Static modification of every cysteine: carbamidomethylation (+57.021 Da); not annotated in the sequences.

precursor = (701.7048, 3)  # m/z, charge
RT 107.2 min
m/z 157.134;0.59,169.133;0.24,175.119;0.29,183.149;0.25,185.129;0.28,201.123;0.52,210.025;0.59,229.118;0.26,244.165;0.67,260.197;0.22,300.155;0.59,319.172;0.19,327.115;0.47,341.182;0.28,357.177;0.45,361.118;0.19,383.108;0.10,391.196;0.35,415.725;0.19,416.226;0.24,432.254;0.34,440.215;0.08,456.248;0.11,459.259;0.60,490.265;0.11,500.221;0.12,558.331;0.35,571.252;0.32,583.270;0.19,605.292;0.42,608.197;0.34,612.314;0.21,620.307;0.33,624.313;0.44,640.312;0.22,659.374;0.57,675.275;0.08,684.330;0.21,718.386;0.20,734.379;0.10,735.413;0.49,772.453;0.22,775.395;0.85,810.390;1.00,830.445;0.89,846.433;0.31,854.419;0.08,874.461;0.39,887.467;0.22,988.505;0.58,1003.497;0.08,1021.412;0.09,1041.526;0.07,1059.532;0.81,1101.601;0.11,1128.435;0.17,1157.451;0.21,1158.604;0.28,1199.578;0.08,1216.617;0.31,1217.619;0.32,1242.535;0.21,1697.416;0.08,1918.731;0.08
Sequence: FTAAVDIQVVGDDLTVTNPK
How sure: very high, 99%
Calculated monoisotopic mass: 2102.0895 Da; Matched intensity: 34%; Cleavages seen: 14 of 19
Peak identities: 244.165 -> y2+, 341.182 -> y3-NH3+, 357.177 -> internal DIQ, 391.196 -> b4+, 456.248 -> internal VDIQ, 459.259 -> y4+, 490.265 -> b5+, 558.331 -> y5+, 605.292 -> b6+, 659.374 -> y6+, 718.386 -> b7+, 772.453 -> y7+, 846.433 -> b8+, 887.467 -> y8+, 1041.526 -> y10-H2O+, 1059.532 -> y10+, 1101.601 -> b11+, 1158.604 -> y11+, 1199.578 -> b12-NH3+, 1216.617 -> b12+, 1217.619 -> b12+ isotope

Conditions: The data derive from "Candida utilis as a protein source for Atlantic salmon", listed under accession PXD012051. Organism of origin: Salmo salar. The proteins had been digested by trypsin. Instrument used: Q Exactive.